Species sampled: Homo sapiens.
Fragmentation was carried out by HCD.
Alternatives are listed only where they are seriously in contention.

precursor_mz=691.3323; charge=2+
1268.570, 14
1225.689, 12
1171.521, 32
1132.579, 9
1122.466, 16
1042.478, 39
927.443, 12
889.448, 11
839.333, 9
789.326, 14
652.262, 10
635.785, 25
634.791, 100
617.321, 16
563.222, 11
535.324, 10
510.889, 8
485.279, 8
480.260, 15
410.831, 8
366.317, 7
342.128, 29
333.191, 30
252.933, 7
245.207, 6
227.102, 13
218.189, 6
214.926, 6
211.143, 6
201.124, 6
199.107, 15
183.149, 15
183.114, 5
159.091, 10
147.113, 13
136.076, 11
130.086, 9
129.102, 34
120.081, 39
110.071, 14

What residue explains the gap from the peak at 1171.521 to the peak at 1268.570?
Gap 97.049: proline (P), residue mass 97.053.

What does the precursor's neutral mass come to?
Subtract 1.00728 from the m/z and multiply the result by 2: 1380.650 Da.

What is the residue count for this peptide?
The peptide is 10 residues long.

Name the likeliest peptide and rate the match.
LPEDFYHFWK
ID confidence: 99%

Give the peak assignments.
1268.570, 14 y9
1225.689, 12 unassigned
1171.521, 32 y8
1132.579, 9 unassigned
1122.466, 16 unassigned
1042.478, 39 y7
927.443, 12 y6
889.448, 11 unassigned
839.333, 9 unassigned
789.326, 14 unassigned
652.262, 10 int. PEDFY
635.785, 25 unassigned
634.791, 100 y9++
617.321, 16 y4
563.222, 11 int. DFYH
535.324, 10 unassigned
510.889, 8 unassigned
485.279, 8 unassigned
480.260, 15 y3
410.831, 8 unassigned
366.317, 7 unassigned
342.128, 29 int. PED
333.191, 30 y2
252.933, 7 unassigned
245.207, 6 unassigned
227.102, 13 int. PE
218.189, 6 unassigned
214.926, 6 unassigned
211.143, 6 b2
201.124, 6 unassigned
199.107, 15 int. PE-CO
183.149, 15 a2
183.114, 5 unassigned
159.091, 10 immonium W
147.113, 13 y1
136.076, 11 immonium Y
130.086, 9 y1-NH3
129.102, 34 y1-H2O
120.081, 39 immonium F
110.071, 14 immonium H

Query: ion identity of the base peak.
The ion y9++ gives the peak at m/z 634.791; it corresponds to the last 9 residues (PEDFYHFWK), charge 2+.

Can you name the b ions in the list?
b2.